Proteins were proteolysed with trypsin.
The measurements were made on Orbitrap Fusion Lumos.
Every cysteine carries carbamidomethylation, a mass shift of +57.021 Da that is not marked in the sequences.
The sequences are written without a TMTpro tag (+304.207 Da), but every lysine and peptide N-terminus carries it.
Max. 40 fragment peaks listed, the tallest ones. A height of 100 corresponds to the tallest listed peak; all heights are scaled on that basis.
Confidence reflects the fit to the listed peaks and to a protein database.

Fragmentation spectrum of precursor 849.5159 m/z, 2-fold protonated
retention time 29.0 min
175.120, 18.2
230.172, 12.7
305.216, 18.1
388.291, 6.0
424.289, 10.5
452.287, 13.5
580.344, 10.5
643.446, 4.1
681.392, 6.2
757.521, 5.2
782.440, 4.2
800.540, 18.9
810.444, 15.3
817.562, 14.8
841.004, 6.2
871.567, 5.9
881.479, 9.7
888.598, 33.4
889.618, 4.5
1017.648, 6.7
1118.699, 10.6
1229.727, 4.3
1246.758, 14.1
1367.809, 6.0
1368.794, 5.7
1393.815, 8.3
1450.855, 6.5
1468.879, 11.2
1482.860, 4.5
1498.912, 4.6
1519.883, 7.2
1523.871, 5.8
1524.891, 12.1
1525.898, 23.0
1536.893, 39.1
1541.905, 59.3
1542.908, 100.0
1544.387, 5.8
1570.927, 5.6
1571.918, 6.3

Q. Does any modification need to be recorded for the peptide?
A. Nope.

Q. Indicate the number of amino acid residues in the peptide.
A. Residues: 9.

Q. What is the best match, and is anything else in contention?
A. FQTEAPLKR
P(correct): 99%

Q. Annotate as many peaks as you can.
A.
175.120	y1
817.562	y4
888.598	y5
1017.648	y6
1118.699	y7
1246.758	y8
452.287	b1
580.344	b2
681.392	b3
810.444	b4
881.479	b5
800.540	y4-NH3
871.567	y5-NH3
1229.727	y8-NH3
424.289	a1
782.440	a4
841.004	p-NH3²⁺
305.216	cleaved tag

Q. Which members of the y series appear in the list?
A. y1, y4, y5, y6, y7 and y8.